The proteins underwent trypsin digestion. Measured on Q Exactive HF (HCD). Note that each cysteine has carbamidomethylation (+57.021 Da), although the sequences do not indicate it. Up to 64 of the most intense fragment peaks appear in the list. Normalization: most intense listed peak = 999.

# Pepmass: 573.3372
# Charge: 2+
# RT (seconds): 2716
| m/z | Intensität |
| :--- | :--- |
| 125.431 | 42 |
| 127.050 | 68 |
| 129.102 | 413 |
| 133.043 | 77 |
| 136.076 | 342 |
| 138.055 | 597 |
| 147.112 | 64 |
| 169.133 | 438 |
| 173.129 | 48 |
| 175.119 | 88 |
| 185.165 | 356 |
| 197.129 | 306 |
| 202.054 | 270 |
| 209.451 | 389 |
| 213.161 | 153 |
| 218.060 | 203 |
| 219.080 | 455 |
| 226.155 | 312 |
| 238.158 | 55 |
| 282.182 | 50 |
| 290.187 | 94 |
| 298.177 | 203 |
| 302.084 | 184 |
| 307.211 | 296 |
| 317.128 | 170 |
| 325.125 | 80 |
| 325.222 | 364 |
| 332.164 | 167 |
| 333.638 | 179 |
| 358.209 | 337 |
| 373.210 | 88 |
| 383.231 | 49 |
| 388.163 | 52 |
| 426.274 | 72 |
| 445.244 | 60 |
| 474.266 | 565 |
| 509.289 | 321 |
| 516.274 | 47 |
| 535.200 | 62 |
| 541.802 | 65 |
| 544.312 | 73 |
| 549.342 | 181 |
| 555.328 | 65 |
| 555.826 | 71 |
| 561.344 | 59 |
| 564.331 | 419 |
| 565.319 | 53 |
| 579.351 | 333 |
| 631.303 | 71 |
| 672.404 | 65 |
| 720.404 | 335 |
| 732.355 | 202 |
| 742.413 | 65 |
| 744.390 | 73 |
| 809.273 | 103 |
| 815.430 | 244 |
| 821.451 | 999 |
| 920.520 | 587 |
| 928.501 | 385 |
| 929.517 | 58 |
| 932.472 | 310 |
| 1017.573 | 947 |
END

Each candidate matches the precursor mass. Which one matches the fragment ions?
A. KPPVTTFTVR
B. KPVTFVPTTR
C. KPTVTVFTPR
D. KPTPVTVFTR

The answer is B, KPVTFVPTTR. A count of matched b and y ions gives 5 for A, 11 for B, 7 for C and 5 for D.

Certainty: secure, 99%
Annotated peaks: y1 175.12, b2 226.16, internal PVT 298.18, b3-H2O 307.21, b3 325.22, b4 426.27, internal PVTF 445.24, y4 474.27, y9^2 509.29, internal PVTFV 544.31, b5-H2O 555.33, prec-H2O^2 564.33, b6 672.40, y6 720.40, y7 821.45, y8 920.52, y9 1017.57